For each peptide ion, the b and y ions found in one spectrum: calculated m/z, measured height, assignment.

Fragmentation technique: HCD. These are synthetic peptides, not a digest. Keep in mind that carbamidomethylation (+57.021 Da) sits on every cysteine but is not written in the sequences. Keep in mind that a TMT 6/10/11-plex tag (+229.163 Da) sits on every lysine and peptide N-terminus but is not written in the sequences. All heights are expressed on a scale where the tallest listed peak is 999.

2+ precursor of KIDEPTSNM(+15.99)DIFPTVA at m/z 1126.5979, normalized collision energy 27
189.123 20 y2
290.171 20 y3
387.224 400 y4
534.292 180 y5
587.428 20 b1
672.382 20 b8++
700.512 20 b2
745.900 30 b9++
803.413 470 b10++
815.539 160 b3
859.955 599 b11++
933.490 999 b12++
944.582 80 b4
982.016 30 b13++
1032.540 120 b14++
1082.074 100 b15++
1142.682 20 b6
1229.714 10 b7
1343.757 20 b8
1605.819 20 b10
1718.904 40 b11
1865.972 40 b12

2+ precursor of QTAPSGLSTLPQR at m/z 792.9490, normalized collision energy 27
175.119 260 y1
358.229 799 b1
400.230 350 y3
459.276 500 b2
513.314 100 y4
528.296 40 y10++
530.314 999 b3
701.394 50 y6
714.398 60 b5
871.500 30 y8
884.504 80 b7
958.532 20 y9
1055.584 629 y10
1072.584 80 b9
1126.621 150 y11
1185.668 240 b10
1227.669 320 y12
1410.779 70 b12

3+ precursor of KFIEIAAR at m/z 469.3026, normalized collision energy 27
175.119 639 y1
246.156 20 y2
294.218 320 b1++
317.193 50 y3
367.752 280 b2++
424.294 360 b3++
430.277 310 y4
488.815 969 b4++
545.357 549 b5++
559.320 230 y5
580.876 999 b6++
616.394 589 b7++
672.404 90 y6
819.472 140 y7

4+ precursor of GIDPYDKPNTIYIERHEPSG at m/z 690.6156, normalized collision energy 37
163.071 68 y2
260.124 340 y3
287.192 45 b1
400.276 114 b2
515.303 999 b3
526.226 23 y5
544.262 23 y9++
612.355 159 b4
624.355 840 b7++
672.882 23 b8++
682.327 91 y6
729.903 159 b9++
745.412 68 b15+++
775.419 45 b5
780.427 182 b10++
791.099 45 b16+++
811.369 136 y7
834.113 68 b17+++
836.969 68 b11++
890.446 182 b6
918.501 45 b12++
924.453 182 y8
935.505 23 y14++
1087.517 340 y9
1200.601 45 y10

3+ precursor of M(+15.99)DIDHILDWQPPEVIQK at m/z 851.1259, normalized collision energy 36
376.276 180 y1
429.205 490 b5++
485.747 170 b6++
492.233 40 b2
504.334 300 y2
520.321 549 y7++
542.289 70 b7++
599.802 599 b8++
605.317 40 b3
617.418 270 y3
692.842 40 b9++
716.487 170 y4
720.344 280 b4
756.871 60 b10++
845.529 90 y5
857.402 270 b5
942.582 400 y6
970.487 90 b6
1039.635 999 y7
1083.571 40 b7
1167.693 20 y8
1198.598 80 b8
1353.773 20 y9
1384.677 30 b9
1512.735 40 b10
1581.884 10 y11

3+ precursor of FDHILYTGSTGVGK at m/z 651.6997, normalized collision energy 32
266.686 20 y3++
315.166 529 b3++
345.721 10 y5++
371.708 869 b4++
376.276 200 y1
428.250 809 b5++
433.297 879 y2
468.272 10 y8++
492.266 170 b2
509.782 270 b6++
532.366 270 y3
549.803 10 y9++
560.305 100 b7++
588.816 150 b8++
589.387 679 y4
629.324 999 b3
632.332 50 b9++
682.856 10 b10++
690.435 340 y5
711.367 30 b11++
742.409 430 b4
760.901 10 b12++
777.467 230 y6
834.488 470 y7
855.493 370 b5
935.536 350 y8
1018.556 100 b6
1098.599 200 y9
1119.604 20 b7
1176.625 30 b8
1211.683 60 y10
1263.657 10 b9

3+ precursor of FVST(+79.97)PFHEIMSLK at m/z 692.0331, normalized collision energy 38
376.276 999 y1
377.239 120 b1
476.307 220 b2
489.360 609 y2
543.813 160 y7++
563.270 130 b7++
576.392 480 y3
627.792 220 b8++
665.873 30 y9++
684.334 30 b9++
707.432 679 y4
744.353 20 b4
820.516 400 y5
949.559 240 y6
988.474 90 b6
1086.618 40 y7

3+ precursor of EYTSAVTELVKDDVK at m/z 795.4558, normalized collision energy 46
359.213 769 b1
376.276 999 y1
475.344 529 y2
522.276 350 b2
581.366 40 y6++
590.371 210 y3
623.324 270 b3
705.398 130 y4
710.356 410 b4
781.393 500 b5
802.487 50 y10++
880.461 220 b6
981.509 120 b7
1062.656 30 y5
1110.552 130 b8
1223.636 70 b9

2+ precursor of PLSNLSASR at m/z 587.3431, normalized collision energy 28
175.119 999 y1
262.151 120 y2
333.188 100 y3
420.220 120 y4
440.307 390 b2
527.339 100 b3
533.304 100 y5
641.382 360 b4
647.347 160 y6
734.379 350 y7
754.466 290 b5
841.498 340 b6
847.463 140 y8
912.535 430 b7
999.567 460 b8

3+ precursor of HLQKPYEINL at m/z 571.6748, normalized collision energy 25
246.145 320 y2
304.690 60 b3++
359.229 50 y3
367.229 50 b1
480.313 40 b2
483.318 999 b4++
488.271 20 y4
531.845 20 b5++
553.326 30 y7++
608.372 30 b3
613.377 160 b6++
677.898 769 b7++
734.440 799 b8++
748.388 110 y6
791.461 340 b9++